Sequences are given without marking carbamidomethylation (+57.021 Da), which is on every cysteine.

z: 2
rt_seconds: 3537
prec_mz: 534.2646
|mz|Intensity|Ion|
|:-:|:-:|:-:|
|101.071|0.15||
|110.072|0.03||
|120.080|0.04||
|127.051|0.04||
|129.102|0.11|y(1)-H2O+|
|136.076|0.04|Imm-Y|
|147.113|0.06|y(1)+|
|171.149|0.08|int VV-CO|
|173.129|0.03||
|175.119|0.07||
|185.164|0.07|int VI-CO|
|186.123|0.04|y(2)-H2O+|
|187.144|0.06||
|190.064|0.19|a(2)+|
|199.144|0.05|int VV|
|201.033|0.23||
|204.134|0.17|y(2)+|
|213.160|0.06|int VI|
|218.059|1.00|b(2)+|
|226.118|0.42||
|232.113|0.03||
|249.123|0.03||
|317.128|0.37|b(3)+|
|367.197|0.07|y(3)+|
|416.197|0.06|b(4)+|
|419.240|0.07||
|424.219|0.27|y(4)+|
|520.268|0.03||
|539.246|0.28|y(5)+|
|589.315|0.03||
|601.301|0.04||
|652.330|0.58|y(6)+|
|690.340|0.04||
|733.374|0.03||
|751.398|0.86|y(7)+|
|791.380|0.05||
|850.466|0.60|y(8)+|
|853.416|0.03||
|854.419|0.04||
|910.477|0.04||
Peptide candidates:
1. GCVVIDGYGK (prob. 0.99)
Monoisotopic mass: 1066.5117 Da
Mass error: +2.7 ppm
Share of listed intensity explained: 76%
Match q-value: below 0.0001
Observed mass: 1066.515 Da
Order not fixed by the main ion series: G1-C2

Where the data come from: Proteolytic enzyme: trypsin. Note that the data were acquired on Orbitrap Exploris 480 with HCD fragmentation.